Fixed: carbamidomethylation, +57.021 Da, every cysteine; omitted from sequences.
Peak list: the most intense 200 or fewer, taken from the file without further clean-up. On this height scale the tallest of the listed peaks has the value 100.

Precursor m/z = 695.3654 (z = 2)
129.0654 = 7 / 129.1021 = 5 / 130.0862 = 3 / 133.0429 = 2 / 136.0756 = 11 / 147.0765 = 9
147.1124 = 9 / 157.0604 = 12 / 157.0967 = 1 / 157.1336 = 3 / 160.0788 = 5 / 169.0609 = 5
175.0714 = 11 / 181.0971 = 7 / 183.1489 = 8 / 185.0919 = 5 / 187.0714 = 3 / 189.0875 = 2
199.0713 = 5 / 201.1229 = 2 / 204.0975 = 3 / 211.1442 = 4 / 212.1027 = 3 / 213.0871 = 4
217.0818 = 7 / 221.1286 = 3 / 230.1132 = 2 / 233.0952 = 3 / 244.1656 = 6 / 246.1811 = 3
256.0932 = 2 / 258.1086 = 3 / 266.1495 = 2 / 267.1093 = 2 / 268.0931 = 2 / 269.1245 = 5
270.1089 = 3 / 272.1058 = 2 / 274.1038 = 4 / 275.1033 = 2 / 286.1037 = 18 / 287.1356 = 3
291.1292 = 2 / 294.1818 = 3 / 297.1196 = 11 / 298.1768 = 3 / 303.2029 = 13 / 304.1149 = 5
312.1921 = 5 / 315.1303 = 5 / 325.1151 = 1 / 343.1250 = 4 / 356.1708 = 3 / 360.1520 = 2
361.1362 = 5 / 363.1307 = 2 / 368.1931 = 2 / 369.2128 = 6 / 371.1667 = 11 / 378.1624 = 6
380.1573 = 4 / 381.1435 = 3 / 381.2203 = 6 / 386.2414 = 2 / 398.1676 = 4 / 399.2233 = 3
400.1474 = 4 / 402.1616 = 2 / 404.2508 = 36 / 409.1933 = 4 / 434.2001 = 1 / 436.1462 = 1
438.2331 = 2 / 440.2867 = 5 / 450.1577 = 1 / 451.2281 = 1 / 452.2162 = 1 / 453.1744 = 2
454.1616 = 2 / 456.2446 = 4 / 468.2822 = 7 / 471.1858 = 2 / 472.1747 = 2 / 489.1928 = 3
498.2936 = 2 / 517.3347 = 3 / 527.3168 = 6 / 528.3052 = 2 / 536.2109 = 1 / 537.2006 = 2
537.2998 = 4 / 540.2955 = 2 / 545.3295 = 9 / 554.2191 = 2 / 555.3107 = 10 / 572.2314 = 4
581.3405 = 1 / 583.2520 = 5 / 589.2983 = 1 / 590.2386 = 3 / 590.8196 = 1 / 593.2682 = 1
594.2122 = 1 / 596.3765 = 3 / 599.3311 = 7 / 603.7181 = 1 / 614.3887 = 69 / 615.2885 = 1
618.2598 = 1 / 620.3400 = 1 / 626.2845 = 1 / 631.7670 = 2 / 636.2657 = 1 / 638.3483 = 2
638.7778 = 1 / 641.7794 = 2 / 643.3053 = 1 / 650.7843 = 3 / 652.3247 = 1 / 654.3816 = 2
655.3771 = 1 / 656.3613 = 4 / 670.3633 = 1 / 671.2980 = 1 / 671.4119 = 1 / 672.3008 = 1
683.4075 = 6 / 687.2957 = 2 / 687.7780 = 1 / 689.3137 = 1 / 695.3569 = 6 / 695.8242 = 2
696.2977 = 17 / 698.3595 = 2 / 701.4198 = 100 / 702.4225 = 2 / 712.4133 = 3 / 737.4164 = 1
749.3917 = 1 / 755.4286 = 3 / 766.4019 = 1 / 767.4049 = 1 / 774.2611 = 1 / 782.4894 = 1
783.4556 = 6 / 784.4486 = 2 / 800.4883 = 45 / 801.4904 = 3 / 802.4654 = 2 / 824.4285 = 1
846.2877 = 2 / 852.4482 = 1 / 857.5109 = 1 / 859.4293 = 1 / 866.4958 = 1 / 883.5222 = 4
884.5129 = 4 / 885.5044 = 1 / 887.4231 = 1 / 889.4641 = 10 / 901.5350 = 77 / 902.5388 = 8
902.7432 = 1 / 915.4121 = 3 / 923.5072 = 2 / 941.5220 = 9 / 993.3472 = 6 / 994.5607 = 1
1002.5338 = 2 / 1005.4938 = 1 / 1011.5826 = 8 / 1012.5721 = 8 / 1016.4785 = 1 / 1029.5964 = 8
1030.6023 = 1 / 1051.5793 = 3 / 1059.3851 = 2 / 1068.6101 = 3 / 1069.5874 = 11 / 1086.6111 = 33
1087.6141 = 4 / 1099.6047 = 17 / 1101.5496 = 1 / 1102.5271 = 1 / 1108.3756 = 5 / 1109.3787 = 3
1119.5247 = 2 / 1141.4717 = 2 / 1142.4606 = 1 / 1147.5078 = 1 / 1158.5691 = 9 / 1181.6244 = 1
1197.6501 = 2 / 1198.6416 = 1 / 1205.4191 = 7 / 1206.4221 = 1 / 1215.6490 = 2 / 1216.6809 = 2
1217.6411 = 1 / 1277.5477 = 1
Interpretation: SSEGQTVSPITGVK - 0.99
Mods: none
Chemical formula: C58H100N16O23
Monoisotopic mass: 1388.7147 Da
Error: +1.1 ppm
Intensity explained: 64%
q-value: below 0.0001
Stretches of unproven order: none
Assigned peaks:
- 701.4198: y7
- 901.5350: y9
- 614.3887: y6
- 800.4883: y8
- 404.2508: y4
- 1086.6111: y11
- 286.1037: b3-H2O
- 303.2029: y3
- 157.0604: b2-H2O
- 1069.5874: y11-NH3
- 175.0714: b2
- 297.1196: internal-EGQ-H2O
- 147.1124: y1
- 147.0765: a2
- 183.1489: internal-PI-CO
- 1011.5826: y10-H2O
- 1012.5721: y10-NH3
- 1029.5964: y10
- 902.5388: y9 isotope
- 599.3311: y12-H2O 2+
- 468.2822: internal-PITGV
- 217.0818: internal-SE
- 683.4075: y7-H2O
- 369.2128: internal-PITG
- 783.4556: y8-NH3
- 312.1921: internal-PIT
- 169.0609: internal-EG-H2O
- 315.1303: internal-EGQ
- 269.1245: internal-GQT-H2O
- 199.0713: internal-SE-H2O
- 129.1021: y1-H2O
- 361.1362: b4
- 304.1149: b3
- 185.0919: internal-SP
- 343.1250: b4-H2O
- 884.5129: y9-NH3
- 572.2314: b6-H2O
- 274.1038: internal-SEG
- 211.1442: internal-PI
- 1087.6141: y11 isotope
- 883.5222: y9-H2O
- 187.0714: internal-EG
- 489.1928: b5
- 399.2233: internal-SPIT
- 246.1811: y2
- 1068.6101: y11-H2O
- 287.1356: internal-GQT
- 130.0862: y1-NH3
- 596.3765: y6-H2O
- 212.1027: internal-QT-H2O
- 298.1768: internal-SPI
- 801.4904: y8 isotope
- 517.3347: y5
- 590.2386: b6
- 294.1818: internal-PIT-H2O
- 189.0875: internal-SE-CO
- 1215.6490: y12
- 256.0932: internal-SEG-H2O
- 1197.6501: y12-H2O
- 471.1858: b5-H2O
- 386.2414: y4-H2O
- 201.1229: internal-TV
- 402.1616: internal-SEGQ
- 702.4225: y7 isotope
- 230.1132: internal-QT
- 671.2980: b7-H2O
- 157.0967: internal-GV
- 689.3137: b7
- 1030.6023: y10 isotope
- 672.3008: b7-H2O isotope
Looks chimeric with: MTGCGTAIAFHPK (2+, m/z 695.83): b2 233.0952, y2 244.1656, y6 712.4133, y9 941.5220, y10 1101.5496, b11 1147.5078, y11 1158.5691

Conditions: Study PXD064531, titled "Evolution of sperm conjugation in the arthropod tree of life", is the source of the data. Spermatostyles microdissected from seminal vesicles, sperm removed, solubilised in Laemmli buffer, separated by SDS-PAGE into 4 slices, in-gel trypsin digestion; nanoLC C18 90 min gradient on Orbitrap Fusion Lumos, data-dependent top-20 CID MS/MS. The sample: organism: Cuerna striata; material: spermatostyles (pooled from several males); extract: SDS-PAGE gel slice, in-gel tryptic digest; fraction: gel slice 2. Cleavage enzyme: trypsin. Spectra were acquired on Orbitrap Fusion Lumos.